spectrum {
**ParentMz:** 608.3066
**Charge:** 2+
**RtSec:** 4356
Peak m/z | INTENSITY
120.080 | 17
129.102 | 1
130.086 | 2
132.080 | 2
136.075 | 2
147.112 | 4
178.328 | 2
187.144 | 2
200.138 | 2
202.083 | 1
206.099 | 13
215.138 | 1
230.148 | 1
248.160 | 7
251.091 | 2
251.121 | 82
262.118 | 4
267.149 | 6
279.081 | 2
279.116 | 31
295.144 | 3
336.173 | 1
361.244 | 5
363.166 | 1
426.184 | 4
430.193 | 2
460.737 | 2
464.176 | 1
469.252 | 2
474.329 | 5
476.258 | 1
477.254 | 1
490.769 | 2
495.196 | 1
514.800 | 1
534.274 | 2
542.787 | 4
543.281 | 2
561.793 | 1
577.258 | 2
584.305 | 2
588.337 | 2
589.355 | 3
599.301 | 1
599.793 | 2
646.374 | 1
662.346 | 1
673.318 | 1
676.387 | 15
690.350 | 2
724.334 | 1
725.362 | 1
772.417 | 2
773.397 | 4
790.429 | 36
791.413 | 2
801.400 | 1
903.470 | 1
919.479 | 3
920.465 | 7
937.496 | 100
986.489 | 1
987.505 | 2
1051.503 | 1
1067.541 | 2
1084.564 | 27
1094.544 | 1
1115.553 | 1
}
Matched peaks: 147.112 y1, 248.160 y2, 361.244 y3, 474.329 y4, 589.355 y5, 676.387 y6, 790.429 y7, 937.496 y8, 469.252 y8^2+, 1084.564 y9, 542.787 y9^2+, 279.116 b2, 426.184 b3, 129.102 y1-H2O, 130.086 y1-NH3, 230.148 y2-H2O, 772.417 y7-H2O, 773.397 y7-NH3, 919.479 y8-H2O, 920.465 y8-NH3, 460.737 y8-NH3^2+, 1067.541 y9-NH3, 534.274 y9-NH3^2+, 251.121 a2, 599.301 precursor-H2O^2+, 599.793 precursor-NH3^2+, 187.144 int LT-CO, 202.083 int NS, 215.138 int LT, 262.118 int FN, 267.149 int FF-CO, 295.144 int FF, 430.193 int NSDL, 464.176 int FNSD, 120.080 imm F
Match: MFFNSDLLTK, probability 99%
Modified residues: none
Molecular formula: C56H86N12O16S
Error: -1.6 ppm
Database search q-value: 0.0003
Neutral mass: 1214.599 Da
Residues the ladder does not order: none

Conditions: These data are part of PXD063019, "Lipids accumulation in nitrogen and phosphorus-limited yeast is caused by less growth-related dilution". Species in the dataset: Yarrowia lipolytica and Rhodotorula toruloides. Experimental condition: strain: IFO0880; material: cells; method: label-free data-dependent acquisition, Orbitrap Fusion Lumos. The digest was prepared with trypsin. MS/MS fragmentation: HCD.